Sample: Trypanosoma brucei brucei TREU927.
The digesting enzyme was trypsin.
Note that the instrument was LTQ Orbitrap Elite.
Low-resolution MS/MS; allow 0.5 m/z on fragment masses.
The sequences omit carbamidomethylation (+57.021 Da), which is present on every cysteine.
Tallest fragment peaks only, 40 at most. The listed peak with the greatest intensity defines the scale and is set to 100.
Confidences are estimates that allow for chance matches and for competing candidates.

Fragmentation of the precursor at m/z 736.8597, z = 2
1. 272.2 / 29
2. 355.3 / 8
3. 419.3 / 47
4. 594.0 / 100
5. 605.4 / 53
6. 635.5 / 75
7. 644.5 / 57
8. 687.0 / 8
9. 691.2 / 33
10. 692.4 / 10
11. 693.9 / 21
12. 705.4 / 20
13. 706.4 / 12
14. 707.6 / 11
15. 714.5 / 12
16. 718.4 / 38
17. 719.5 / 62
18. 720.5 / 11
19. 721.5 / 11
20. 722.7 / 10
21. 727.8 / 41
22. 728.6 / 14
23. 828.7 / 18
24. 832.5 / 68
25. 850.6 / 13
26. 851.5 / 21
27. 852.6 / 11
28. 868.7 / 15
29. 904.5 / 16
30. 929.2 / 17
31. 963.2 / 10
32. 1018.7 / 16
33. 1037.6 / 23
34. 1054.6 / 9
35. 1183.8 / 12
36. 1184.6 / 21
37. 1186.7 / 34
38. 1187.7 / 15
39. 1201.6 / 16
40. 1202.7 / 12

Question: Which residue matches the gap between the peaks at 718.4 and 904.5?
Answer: Gap 186.1: tryptophan (W), residue mass 186.1.

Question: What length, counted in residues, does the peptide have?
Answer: It contains 12 residues.

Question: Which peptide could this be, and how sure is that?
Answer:
#1 ANTPANWLWM(+15.99)PR [99%]

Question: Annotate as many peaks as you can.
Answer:
272.2,y2
419.3,y3
594.0,y9 2+
605.4,y4
635.5,y10-H2O 2+
644.5,y10 2+
718.4,y5
727.8,precursor-H2O 2+
850.6,b8-H2O
851.5,b8-NH3
852.6,b8-NH3 iso1
904.5,y6
1018.7,y7
1037.6,b9-NH3
1054.6,b9
1184.6,b10-NH3
1186.7,y9
1187.7,y9 iso1
1201.6,b10
1202.7,b10 iso1